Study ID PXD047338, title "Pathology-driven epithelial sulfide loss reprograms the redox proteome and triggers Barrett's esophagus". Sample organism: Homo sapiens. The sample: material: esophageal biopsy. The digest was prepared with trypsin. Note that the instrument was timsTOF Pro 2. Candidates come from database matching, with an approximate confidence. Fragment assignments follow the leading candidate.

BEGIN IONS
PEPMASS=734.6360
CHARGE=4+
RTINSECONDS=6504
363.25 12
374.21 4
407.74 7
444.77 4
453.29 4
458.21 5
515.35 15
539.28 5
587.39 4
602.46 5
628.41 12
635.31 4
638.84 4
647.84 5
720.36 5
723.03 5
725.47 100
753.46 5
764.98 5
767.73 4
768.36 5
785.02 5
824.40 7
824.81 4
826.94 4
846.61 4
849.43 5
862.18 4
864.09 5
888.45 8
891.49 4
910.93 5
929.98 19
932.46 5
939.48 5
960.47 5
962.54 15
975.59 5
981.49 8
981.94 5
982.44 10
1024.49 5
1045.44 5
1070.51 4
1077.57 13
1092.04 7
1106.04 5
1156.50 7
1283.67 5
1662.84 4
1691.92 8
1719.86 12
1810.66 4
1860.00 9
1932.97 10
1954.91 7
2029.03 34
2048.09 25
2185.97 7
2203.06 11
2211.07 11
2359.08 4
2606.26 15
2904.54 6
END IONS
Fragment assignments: 444.77 [y8(2+)], 539.28 [b10(2+)], 628.41 [y6], 635.31 [b6], 725.47 [y7], 849.43 [b8], 929.98 [y17(2+)], 962.54 [b9], 1077.57 [b10], 1106.04 [b20(2+)], 2211.07 [b20]
First choice: VSPDHVTLLDPASKEELESYPLGAIVR, probability 90%
Mods: none; Elemental formula: C131H211N33O43; Theoretical neutral mass: 2934.5339 Da; Protein: Epidermal growth factor receptor kinase substrate 8-like protein 1 (EPS8L1, Q8TE68); Species: Homo sapiens